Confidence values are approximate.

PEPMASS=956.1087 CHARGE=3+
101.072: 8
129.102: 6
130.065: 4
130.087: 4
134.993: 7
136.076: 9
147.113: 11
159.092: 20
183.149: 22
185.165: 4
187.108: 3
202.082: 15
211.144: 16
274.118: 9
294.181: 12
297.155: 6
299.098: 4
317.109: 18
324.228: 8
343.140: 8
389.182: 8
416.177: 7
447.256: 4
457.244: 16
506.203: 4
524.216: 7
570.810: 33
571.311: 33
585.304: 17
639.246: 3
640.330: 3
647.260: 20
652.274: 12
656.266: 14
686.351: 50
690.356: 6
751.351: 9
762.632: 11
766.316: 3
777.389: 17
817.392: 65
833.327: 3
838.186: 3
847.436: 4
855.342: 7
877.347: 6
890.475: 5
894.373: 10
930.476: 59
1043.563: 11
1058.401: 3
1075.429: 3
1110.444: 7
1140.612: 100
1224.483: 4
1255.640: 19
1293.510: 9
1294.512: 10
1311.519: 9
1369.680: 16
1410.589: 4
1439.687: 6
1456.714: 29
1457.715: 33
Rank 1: WSSYQNQTDNSVSNDPLLMTQYFK - 0.99
PTMs: none | Chemical formula: C126H184N32O43S | Observed mass: 2865.304 Da | Order not shown by the fragments: W1-S2, S3-Y4, T8-D9
Identified fragments: 101.072 (Imm-Q), 129.102 (y_1-H2O), 130.087 (y_1-NH3), 136.076 (Imm-Y), 147.113 (y_1), 159.092 (Imm-W), 183.149 (internal-PL-CO), 187.108 (internal-SV), 202.082 (internal-NS), 211.144 (internal-PL), 274.118 (b_2), 294.181 (y_2), 299.098 (internal-DNS-H2O), 317.109 (internal-DNS), 324.228 (internal-PLL), 343.140 (b_3-H2O), 416.177 (internal-DNSV), 457.244 (y_3), 506.203 (b_4-H2O), 524.216 (b_4), 570.810 (y_9++), 571.311 (y_9++ M+1), 585.304 (y_4), 652.274 (b_5), 686.351 (y_5), 766.316 (b_6), 817.392 (y_6), 877.347 (b_7-NH3), 894.373 (b_7), 930.476 (y_7), 1043.563 (y_8), 1110.444 (b_9), 1140.612 (y_9), 1224.483 (b_10), 1255.640 (y_10), 1293.510 (b_11-H2O), 1294.512 (b_11-H2O M+1), 1311.519 (b_11), 1369.680 (y_11), 1410.589 (b_12), 1439.687 (y_12-NH3), 1456.714 (y_12), 1457.715 (y_12 M+1)

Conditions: Sample species: Homo sapiens. The sample: strain: U2OS; material: cells; extract: SUMO-modified peptides enriched; method: Q Exactive HF, fractionated; fraction: fraction 4. Cleavage enzyme: trypsin. How were the ions fragmented? By HCD.